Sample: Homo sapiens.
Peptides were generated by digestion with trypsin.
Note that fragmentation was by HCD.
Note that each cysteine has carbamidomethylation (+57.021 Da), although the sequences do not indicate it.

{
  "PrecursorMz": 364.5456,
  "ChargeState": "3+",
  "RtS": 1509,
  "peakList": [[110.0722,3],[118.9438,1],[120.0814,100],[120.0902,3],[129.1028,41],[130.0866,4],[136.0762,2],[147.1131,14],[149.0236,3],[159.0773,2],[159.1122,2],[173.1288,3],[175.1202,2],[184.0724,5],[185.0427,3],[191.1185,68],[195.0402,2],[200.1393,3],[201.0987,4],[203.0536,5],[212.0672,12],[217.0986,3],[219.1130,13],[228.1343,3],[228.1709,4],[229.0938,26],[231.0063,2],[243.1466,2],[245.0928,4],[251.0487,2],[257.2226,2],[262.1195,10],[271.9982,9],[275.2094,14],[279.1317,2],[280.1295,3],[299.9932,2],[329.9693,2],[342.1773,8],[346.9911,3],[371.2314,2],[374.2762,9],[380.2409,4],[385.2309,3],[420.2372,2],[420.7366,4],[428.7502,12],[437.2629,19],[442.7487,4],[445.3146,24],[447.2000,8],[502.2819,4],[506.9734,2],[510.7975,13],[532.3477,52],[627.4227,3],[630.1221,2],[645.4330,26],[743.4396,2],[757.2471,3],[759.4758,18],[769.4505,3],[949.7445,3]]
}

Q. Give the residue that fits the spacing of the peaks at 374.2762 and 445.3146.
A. Difference 71.0384, in line with alanine (A) (residue mass 71.0371).

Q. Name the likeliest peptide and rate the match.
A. AFNNLSAVKK
Conf.: 99%
Next best: -

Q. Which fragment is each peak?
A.
Imm-F: 120.08
a2: 191.12
y5: 532.35
y1-H2O: 129.10
y6: 645.43
int. NN: 229.09
y4: 445.31
y8^2: 437.26
y7: 759.48
y1: 147.11
y2: 275.21
b2: 219.11
y9^2: 510.80
y8-NH3^2: 428.75
int. FN: 262.12
y3: 374.28
int. NNL: 342.18
b4: 447.20
y1-NH3: 130.09
y9-NH3^2: 502.28
y7^2: 380.24
int. NN-CO: 201.10
int. VK: 228.17
int. NL-CO: 200.14
int. NL: 228.13
y6-H2O: 627.42
y7-H2O^2: 371.23
int. SA: 159.08

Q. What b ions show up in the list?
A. b2 and b4.

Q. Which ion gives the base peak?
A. The identity of the m/z 120.0814 peak is Imm-F: the immonium ion of phenylalanine.

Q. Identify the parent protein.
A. Zinc finger protein 558 (ZNF558, Q96NG5), residues 356 to 365.